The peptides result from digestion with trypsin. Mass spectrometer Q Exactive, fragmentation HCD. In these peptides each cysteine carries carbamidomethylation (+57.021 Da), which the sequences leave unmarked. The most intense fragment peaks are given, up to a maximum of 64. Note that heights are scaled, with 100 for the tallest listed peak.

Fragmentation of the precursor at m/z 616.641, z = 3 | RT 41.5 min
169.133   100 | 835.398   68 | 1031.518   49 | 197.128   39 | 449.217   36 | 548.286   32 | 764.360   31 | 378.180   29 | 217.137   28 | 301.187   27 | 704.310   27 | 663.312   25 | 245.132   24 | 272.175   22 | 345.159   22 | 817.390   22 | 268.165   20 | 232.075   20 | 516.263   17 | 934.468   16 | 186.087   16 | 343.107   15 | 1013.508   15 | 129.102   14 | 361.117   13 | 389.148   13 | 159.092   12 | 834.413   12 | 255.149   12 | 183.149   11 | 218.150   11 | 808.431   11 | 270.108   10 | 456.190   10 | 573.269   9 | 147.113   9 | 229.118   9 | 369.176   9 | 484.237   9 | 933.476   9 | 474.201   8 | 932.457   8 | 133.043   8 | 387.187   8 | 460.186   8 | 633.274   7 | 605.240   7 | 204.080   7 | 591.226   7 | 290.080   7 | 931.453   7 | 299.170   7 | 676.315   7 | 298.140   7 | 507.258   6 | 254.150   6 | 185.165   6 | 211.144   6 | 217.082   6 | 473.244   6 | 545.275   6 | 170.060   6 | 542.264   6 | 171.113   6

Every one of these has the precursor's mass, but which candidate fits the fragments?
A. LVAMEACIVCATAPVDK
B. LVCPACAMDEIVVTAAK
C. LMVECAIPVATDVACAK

The answer is LMVECAIPVATDVACAK, option C. Number of matched b and y ions: 1 for A, 2 for B and 17 for C.

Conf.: secure, 99%
Peaks accounted for: {"y1": 147.11, "y2": 218.15, "y3": 378.18, "y4": 449.22, "y5": 548.29, "y6": 663.31, "y7": 764.36, "y8": 835.40, "y9": 934.47, "y10": 1031.52, "y10(2+)": 516.26, "b2": 245.13, "b4": 473.24, "b5": 633.27, "b6": 704.31, "b7": 817.39, "b9": 1013.51, "y1-18": 129.10, "y10-18(2+)": 507.26, "a2": 217.14, "a6": 676.32, "int. PV-28": 169.13, "int. VA": 171.11, "int. IP-28": 183.15, "int. PV": 197.13, "int. CA-28": 204.08, "int. IP": 211.14, "int. TD": 217.08, "int. VE": 229.12, "int. CA": 232.08, "int. PVA": 268.17, "int. EC": 290.08, "int. ECA-18": 343.11, "int. CAI": 345.16, "int. ECA": 361.12, "int. VATD": 387.19, "int. VEC": 389.15, "int. VECA": 460.19, "int. ECAI": 474.20, "int. PVATD": 484.24, "C(cam) immonium": 133.04}